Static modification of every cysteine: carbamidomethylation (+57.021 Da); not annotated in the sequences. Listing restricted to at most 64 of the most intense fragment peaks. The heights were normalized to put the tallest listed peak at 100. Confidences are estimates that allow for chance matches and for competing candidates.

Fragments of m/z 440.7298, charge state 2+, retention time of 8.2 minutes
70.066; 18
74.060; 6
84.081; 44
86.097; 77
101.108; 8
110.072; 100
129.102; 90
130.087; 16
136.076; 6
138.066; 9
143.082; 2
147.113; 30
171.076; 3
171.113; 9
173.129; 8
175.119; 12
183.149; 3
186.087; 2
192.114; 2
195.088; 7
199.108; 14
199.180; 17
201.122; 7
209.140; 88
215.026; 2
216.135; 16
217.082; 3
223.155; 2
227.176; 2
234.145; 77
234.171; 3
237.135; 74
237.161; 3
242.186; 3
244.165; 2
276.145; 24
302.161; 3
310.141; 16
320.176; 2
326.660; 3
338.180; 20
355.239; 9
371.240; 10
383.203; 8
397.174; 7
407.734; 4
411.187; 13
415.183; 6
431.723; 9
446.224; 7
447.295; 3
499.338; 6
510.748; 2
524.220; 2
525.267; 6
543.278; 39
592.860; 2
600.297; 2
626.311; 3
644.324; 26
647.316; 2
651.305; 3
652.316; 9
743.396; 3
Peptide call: HVTPPDSK (very high)
Modifications: none; Elemental formula: C38H61N11O13; Precursor error: +0.0 ppm; Share of listed intensity explained: 75%; Cleavages seen: 6 of 7; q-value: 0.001; Organism: Nasonia vitripennis; Specificity: one end was not made by the enzyme
What each peak is: 110.072 imm H; 129.102 y1-H2O; 209.140 a2; 234.145 y2; 237.135 b2; 84.081 imm K-NH3; 543.278 y5; 147.113 y1; 644.324 y6; 338.180 b3; 70.066 imm P; 130.087 y1-NH3; 310.141 int. PPD; 216.135 y2-H2O; 199.108 int. TP; 411.187 int. TPPD; 171.113 int. TP-CO; 431.723 precursor-H2O++; 173.129 int. VT-CO; 101.108 imm K; 201.122 int. VT; 446.224 y4; 397.174 int. PPDS; 525.267 y5-H2O; 74.060 imm T; 626.311 y6-H2O; 743.396 y7; 320.176 b3-H2O; 647.316 b6

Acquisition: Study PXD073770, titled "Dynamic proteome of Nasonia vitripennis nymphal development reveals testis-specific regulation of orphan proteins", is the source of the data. Sample source (organism): Nasonia vitripennis. Enzymatic digestion was performed using trypsin. What were the spectra measured on? Q Exactive HF.